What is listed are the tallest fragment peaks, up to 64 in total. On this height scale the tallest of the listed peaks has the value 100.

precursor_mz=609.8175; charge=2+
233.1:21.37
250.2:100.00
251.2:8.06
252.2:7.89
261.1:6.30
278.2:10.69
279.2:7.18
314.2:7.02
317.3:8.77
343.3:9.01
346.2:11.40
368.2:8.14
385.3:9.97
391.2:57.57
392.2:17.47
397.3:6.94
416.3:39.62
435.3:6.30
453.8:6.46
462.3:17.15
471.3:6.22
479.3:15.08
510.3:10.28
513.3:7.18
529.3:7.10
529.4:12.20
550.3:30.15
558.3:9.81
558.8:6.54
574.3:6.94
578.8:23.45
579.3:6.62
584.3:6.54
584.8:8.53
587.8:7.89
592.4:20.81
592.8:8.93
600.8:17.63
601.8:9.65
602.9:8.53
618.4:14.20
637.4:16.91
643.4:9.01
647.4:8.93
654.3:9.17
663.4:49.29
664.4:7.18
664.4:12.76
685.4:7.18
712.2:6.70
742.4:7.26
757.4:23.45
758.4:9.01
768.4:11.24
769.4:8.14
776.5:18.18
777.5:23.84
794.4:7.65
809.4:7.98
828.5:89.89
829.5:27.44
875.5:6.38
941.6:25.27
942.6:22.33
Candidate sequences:
1) NYLANNLHLF: 99%
Molecular formula: C57H83N15O15; Precursor error: +0.9 ppm; Measured neutral mass: 1217.620 Da; Peptide ends: one end was not made by the enzyme
Ion assignments:
233.1:21.37 <none>
250.2:100.00 <a2>
251.2:8.06 <none>
252.2:7.89 <none>
261.1:6.30 <none>
278.2:10.69 <b2>
279.2:7.18 <y2>
314.2:7.02 <none>
317.3:8.77 <none>
343.3:9.01 <none>
346.2:11.40 <none>
368.2:8.14 <none>
385.3:9.97 <none>
391.2:57.57 <b3>
392.2:17.47 <b3 M+1>
397.3:6.94 <none>
416.3:39.62 <y3>
435.3:6.30 <none>
453.8:6.46 <none>
462.3:17.15 <b4>
471.3:6.22 <none>
479.3:15.08 <none>
510.3:10.28 <none>
513.3:7.18 <none>
529.3:7.10 <none>
529.4:12.20 <y4>
550.3:30.15 <none>
558.3:9.81 <b5-H2O>
558.8:6.54 <none>
574.3:6.94 <none>
578.8:23.45 <none>
579.3:6.62 <none>
584.3:6.54 <none>
584.8:8.53 <none>
587.8:7.89 <none>
592.4:20.81 <none>
592.8:8.93 <none>
600.8:17.63 <p-H2O++>
601.8:9.65 <none>
602.9:8.53 <none>
618.4:14.20 <none>
637.4:16.91 <none>
643.4:9.01 <y5>
647.4:8.93 <none>
654.3:9.17 <none>
663.4:49.29 <none>
664.4:7.18 <none>
664.4:12.76 <none>
685.4:7.18 <none>
712.2:6.70 <none>
742.4:7.26 <none>
757.4:23.45 <y6>
758.4:9.01 <y6 M+1>
768.4:11.24 <none>
769.4:8.14 <none>
776.5:18.18 <none>
777.5:23.84 <none>
794.4:7.65 <none>
809.4:7.98 <none>
828.5:89.89 <y7>
829.5:27.44 <y7 M+1>
875.5:6.38 <none>
941.6:25.27 <y8>
942.6:22.33 <none>

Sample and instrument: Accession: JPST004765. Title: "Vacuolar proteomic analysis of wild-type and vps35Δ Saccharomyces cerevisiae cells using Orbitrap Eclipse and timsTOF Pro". Derived from Saccharomyces cerevisiae. The sample: strain: BY4741; material: isolated vacuoles; genotype: vps35 deletion; time: stationary phase. Digest: trypsin. Expect fragment mass errors of up to 0.5 m/z.